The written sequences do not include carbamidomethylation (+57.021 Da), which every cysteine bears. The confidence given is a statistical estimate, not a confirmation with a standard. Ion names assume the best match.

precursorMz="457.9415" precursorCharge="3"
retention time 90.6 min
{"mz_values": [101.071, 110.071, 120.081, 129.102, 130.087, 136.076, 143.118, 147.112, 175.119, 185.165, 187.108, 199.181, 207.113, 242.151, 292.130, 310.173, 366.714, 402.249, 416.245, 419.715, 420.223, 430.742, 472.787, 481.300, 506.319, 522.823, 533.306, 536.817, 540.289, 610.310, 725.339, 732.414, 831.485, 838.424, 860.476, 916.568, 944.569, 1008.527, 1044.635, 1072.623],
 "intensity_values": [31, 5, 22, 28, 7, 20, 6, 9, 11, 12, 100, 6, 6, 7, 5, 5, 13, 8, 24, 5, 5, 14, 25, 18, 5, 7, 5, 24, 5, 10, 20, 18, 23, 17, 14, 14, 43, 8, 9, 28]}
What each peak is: 187.108 -> y2 +PA, 506.319 -> b4, 732.414 -> b6 +PE, 366.714 -> b6^2+, 831.485 -> b7 +V, 416.245 -> b7^2+, 944.569 -> b8 +L, 472.787 -> b8^2+, 1072.623 -> b9 +Q, 536.817 -> b9^2+, 185.165 -> a2, 916.568 -> a8, 1044.635 -> a9, 242.151 -> int. LQ, 101.071 -> imm(Q), 110.071 -> imm(H)
What it could be: {"VLHRPEVLQLPA": 0.99}
PTMs: none | Precursor error: -0.5 ppm | Matched intensity: 59% | Cleavages seen: 6 of 11 | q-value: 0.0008 | Neutral mass: 1370.803 Da | Residues whose order the peaks leave open: V1-R4, P5-E6, P11-A12

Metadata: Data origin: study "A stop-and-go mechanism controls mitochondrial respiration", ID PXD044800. The sample under study is from Saccharomyces cerevisiae. The sample: material: mitochondria. Digested with trypsin. These spectra were measured on Orbitrap Exploris 480.